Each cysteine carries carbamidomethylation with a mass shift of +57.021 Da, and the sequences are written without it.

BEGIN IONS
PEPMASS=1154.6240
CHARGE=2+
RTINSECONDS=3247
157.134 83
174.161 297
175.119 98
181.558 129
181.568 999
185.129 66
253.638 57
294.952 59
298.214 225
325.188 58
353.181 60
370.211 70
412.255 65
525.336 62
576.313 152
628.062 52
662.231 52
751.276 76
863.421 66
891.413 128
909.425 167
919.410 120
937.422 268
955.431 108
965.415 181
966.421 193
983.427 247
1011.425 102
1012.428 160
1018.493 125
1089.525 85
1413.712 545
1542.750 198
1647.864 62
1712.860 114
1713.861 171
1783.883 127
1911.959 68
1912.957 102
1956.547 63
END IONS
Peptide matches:
1. ALIVQAK[Acetyl]EPNLAAQQDSTNVR - near certain, 99%
Molecular formula: C98H166N30O34
Monoisotopic mass: 2307.2183 Da
Error: +6.6 ppm
Protein: Proteasome component ECM29 (ECM29, P38737)
Residues: 79-99
Protein's organism: Saccharomyces cerevisiae
Observed mass: 2307.233 Da
Marked peaks: 157.134 [a2]; 175.119 [y1]; 185.129 [b2]; 298.214 [b3]; 325.188 [int. PNL]; 370.211 [int. QAK[Acetyl]]; 412.255 [int. IVQA]; 525.336 [b5]; 576.313 [y5]; 1018.493 [y9]; 1089.525 [y10]; 1413.712 [y13]; 1542.750 [y14]; 1712.860 [y15]; 1713.861 [y15 isotope]; 1783.883 [y16]; 1911.959 [y17]; 1912.957 [y17 isotope]

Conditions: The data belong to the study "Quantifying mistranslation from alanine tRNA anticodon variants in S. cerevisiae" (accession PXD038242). Organism of origin: Saccharomyces cerevisiae. Recorded for this sample: material: cells; medium: medium lacking leucine and uracil. Protein digestion was performed with trypsin. Setup: Orbitrap Eclipse, HCD.